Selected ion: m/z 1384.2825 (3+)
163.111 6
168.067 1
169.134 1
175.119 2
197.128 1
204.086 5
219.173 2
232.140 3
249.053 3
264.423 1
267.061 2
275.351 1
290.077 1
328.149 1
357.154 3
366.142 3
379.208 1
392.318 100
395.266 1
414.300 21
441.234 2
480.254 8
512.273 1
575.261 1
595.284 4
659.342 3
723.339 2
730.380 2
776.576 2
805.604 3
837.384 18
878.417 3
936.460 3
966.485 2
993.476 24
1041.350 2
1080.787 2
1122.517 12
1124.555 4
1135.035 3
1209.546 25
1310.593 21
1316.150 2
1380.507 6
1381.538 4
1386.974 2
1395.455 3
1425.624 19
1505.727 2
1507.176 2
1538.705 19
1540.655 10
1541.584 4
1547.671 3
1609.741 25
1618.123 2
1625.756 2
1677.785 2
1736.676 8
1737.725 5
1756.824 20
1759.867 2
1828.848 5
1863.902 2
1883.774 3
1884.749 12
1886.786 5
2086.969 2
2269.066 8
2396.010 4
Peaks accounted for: 175.119 y1 +R | 232.140 y2 +G | 379.208 y3 +F | 480.254 y4 +T | 595.284 y5 +D | 723.339 y6 +Q | 837.384 y7 +N | 936.460 y8 +V | 993.476 y9 +G | 1122.517 y10 +E | 1209.546 y11 +S | 1310.593 y12 +T | 1425.624 y13 +D | 1538.705 y14 +L | 1609.741 y15 +A | 1756.824 y16 +F | 1041.350 b8 | 1736.676 b14 | 1883.774 b15 +F | 1886.786 b33++ | 169.134 internal PV-CO | 197.128 internal PV | 290.077 internal EC(cam) | 328.149 internal PTE | 441.234 internal PTEL | 512.273 internal PTELA | 659.342 internal PTELAF
ID: DKC(cam)PC(cam)C(cam)YGPLEC(cam)PVFPTELAFALDTSEGVNQDTFGR - firm, 99%
PTMs: carbamidomethylation on C3, carbamidomethylation on C5, carbamidomethylation on C6 and carbamidomethylation on C12; Theoretical neutral mass: 4149.8217 Da; Share of listed intensity explained: 49%; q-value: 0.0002; Observed mass: 4149.826 Da; Residues the ladder does not order: D1-G8, P9-V14, P16-A20

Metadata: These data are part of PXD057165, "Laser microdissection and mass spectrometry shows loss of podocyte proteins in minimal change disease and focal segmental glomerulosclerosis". Origin (species): Homo sapiens. Experimental condition: material: kidney glomeruli (laser-microdissected, FFPE biopsy); clinical group: primary focal segmental glomerulosclerosis. Peptides were produced with trypsin as the protease. MS instrument: Q Exactive.